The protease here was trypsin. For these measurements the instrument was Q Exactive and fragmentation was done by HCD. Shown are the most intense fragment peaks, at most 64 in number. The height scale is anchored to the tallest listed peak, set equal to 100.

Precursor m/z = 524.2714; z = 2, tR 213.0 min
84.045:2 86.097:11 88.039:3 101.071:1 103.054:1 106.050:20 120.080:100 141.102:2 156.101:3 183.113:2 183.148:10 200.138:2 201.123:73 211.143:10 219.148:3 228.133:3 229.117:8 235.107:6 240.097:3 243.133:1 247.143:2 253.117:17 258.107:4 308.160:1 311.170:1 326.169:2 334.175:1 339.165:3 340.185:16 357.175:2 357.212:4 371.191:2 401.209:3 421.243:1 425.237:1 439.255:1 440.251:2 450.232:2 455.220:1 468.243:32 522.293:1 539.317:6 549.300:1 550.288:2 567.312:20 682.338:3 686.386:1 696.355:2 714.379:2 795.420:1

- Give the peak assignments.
  - y1 +S, 106.050
- y2 +F, 253.117
- b2 +DI, 229.117
- b3 +P, 326.169
- b4 +L, 439.255
- b6 +EQ, 696.355
- b7 +V, 795.420
- y2-H2O, 235.107
- y3-H2O, 334.175
- b3-H2O, 308.160
- b4-H2O, 421.243
- b5-H2O, 550.288
- a1, 88.039
- a2, 201.123
- IP-CO internal, 183.148
- QV-CO internal, 200.138
- IP internal, 211.143
- VF-CO internal, 219.148
- QV internal, 228.133
- EQ-H2O internal, 240.097
- LE internal, 243.133
- VF internal, 247.143
- EQ internal, 258.107
- EQV-H2O internal, 339.165
- PLE internal, 340.185
- EQV internal, 357.175
- LEQ internal, 371.191
- PLEQ internal, 468.243
- PLEQV internal, 567.312
- PLEQVF internal, 714.379
- immonium E-H2O, 84.045
- immonium L/I, 86.097
- immonium Q, 101.071
- immonium F, 120.080

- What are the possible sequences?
  1) DIPLEQVFS (confidence 98%)

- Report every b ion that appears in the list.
  b2, b3, b4, b6 and b7.

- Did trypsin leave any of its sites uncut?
  Missed cleavages: none.

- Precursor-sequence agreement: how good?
  Using the theoretical m/z of 524.2715, one obtains an error of -0.2 ppm.